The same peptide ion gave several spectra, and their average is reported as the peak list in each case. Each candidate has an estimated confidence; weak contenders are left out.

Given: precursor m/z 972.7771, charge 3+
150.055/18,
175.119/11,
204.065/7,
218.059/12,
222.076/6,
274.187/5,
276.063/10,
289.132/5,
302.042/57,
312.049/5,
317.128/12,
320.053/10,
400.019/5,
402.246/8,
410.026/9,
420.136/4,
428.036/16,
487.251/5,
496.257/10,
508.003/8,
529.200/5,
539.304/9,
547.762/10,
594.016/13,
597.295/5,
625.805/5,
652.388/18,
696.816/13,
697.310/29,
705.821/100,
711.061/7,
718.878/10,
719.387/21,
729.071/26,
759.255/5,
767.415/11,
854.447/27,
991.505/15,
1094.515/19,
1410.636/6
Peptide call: EPGPNDVKIEIAY(ph)C(cam)GVCHSDLHQVR
Confidence: secure, 99%
Modified residues: phosphorylation on Y13 and carbamidomethylation on C14
Chemical formula: C121H191N36O42PS2
Monoisotopic mass: 2915.3096 Da
Intensity explained: 58%
Bond coverage: 12 of 24
From protein: Aldehyde reductase YahK (yahK, P75691)
Residues: 24-48
Organism: Escherichia coli
Matched peaks: 175.119 is y1, 218.059 is internal C(cam)G, 274.187 is y2, 317.128 is internal C(cam)GV, 402.246 is y3, 420.136 is internal C(cam)GVC, 487.251 is y8-H2O++, 496.257 is y8++, 539.304 is y4, 547.762 is y9++, 597.295 is y10++, 625.805 is y11++, 652.388 is y5, 696.816 is y12-H2O++, 697.310 is y12-NH3++, 705.821 is y12++, 767.415 is y6, 854.447 is y7, 991.505 is y8, 1094.515 is y9, 1410.636 is y12

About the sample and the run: Species: Escherichia coli. Ion dissociation was performed by HCD.